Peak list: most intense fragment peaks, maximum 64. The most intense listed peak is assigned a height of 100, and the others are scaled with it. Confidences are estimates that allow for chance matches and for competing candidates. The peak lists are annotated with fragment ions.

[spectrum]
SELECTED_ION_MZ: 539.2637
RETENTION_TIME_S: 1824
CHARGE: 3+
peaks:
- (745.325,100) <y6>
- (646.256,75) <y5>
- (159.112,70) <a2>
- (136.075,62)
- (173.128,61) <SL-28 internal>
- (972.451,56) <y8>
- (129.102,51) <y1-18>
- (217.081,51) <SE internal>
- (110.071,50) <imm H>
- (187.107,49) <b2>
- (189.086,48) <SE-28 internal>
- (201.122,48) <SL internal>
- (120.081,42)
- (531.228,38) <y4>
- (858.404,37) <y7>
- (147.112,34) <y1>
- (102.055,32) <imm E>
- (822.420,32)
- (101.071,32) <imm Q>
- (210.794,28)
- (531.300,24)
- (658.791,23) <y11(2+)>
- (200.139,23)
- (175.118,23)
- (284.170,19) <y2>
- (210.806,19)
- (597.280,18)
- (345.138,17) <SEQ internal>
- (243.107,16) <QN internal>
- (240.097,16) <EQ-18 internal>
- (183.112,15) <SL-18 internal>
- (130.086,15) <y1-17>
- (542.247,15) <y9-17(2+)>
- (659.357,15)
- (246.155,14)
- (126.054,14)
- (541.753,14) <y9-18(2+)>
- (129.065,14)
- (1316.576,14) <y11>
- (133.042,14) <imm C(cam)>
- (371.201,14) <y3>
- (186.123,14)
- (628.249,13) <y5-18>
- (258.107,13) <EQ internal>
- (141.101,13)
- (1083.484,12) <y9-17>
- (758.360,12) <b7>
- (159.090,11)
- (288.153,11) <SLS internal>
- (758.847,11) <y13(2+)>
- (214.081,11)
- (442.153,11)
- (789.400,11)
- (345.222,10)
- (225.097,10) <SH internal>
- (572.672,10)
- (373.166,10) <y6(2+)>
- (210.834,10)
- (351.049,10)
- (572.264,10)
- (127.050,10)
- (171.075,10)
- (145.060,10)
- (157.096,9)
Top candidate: VSLSEQNLVDC[Carbamidomethyl]SHK - very high, 99%
Chemical formula: C66H110N20O25S
Theoretical neutral mass: 1614.7672 Da
Precursor mass error: +1.3 ppm
Bond coverage: 11 of 13
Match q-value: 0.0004
Source protein: Cathepsin L1-like (LOC116292054, A0A6P8HJU4)
Precursor neutral mass: 1614.769 Da
Specificity: one end was not made by the enzyme

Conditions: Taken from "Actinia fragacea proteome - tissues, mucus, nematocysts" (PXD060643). The material is from Actinia fragacea. Experimental condition: extract: SDT buffer protein extract, trypsin digest. Digestion enzyme: trypsin. Acquisition instrument: Q Exactive HF.